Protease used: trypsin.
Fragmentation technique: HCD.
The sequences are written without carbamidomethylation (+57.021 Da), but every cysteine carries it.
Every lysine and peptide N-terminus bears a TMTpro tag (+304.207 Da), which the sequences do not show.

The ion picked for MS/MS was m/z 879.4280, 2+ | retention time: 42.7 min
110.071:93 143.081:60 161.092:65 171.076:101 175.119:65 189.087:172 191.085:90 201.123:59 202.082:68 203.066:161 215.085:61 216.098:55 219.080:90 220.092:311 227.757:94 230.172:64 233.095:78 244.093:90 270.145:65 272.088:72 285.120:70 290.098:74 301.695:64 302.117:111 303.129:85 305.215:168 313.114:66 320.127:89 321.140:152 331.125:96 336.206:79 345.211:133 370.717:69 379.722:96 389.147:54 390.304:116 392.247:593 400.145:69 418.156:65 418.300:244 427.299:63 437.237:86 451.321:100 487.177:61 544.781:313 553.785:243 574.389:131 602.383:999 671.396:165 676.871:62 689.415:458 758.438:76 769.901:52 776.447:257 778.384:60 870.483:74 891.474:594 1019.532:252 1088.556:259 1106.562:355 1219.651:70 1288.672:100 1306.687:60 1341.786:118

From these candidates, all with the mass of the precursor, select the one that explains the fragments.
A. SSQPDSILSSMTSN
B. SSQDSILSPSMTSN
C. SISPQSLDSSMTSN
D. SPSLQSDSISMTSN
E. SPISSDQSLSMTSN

Final answer: E, SPISSDQSLSMTSN. The matched b and y ions number 6 for A, 5 for B, 6 for C, 8 for D and 11 for E.

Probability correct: 99%
Peak identities:
220.092 y2
321.140 y3
392.247 b1
602.383 b3
689.415 b4
776.447 b5
891.474 b6
1019.532 b7
1106.562 b8
1219.651 b9
1306.687 b10
202.082 y2-H2O
203.066 y2-NH3
303.129 y3-H2O
758.438 b5-H2O
1088.556 b8-H2O
1288.672 b10-H2O
574.389 a3
161.092 internal-TS-CO
171.076 internal-TS-H2O
189.087 internal-TS
191.085 internal-SM-CO
201.123 internal-IS
215.085 internal-MT-H2O
216.098 internal-QS
219.080 internal-SM
233.095 internal-MT
244.093 internal-DQ
272.088 internal-SSD-H2O
290.098 internal-SSD
302.117 internal-SMT-H2O
313.114 internal-SDQ-H2O
320.127 internal-SMT
331.125 internal-SDQ
418.156 internal-SSDQ
305.215 tag ion